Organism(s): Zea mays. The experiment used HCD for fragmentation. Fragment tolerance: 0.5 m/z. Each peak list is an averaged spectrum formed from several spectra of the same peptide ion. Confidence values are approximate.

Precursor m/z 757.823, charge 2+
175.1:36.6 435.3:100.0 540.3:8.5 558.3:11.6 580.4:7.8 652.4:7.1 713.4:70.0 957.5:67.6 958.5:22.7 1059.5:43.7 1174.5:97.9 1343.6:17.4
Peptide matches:
- NGGIDTEDDYPYR (90%)
Modifications: none
Formula: C64H91N17O26
Monoisotopic mass: 1513.6321 Da
Matched intensity: 70%
Backbone bonds with an ion: 5 of 12
Residues the ladder does not order: N1-G2, G3-T6, E7-D8, D9-Y10, P11-Y12
Annotated peaks:
175.1:36.6 [y1] 435.3:100.0 [y3] 540.3:8.5 [b6-H2O] 558.3:11.6 [b6] 580.4:7.8 [y4-H2O] 652.4:7.1 [none] 713.4:70.0 [y5] 957.5:67.6 [y7] 958.5:22.7 [y7+i] 1059.5:43.7 [none] 1174.5:97.9 [none] 1343.6:17.4 [y11]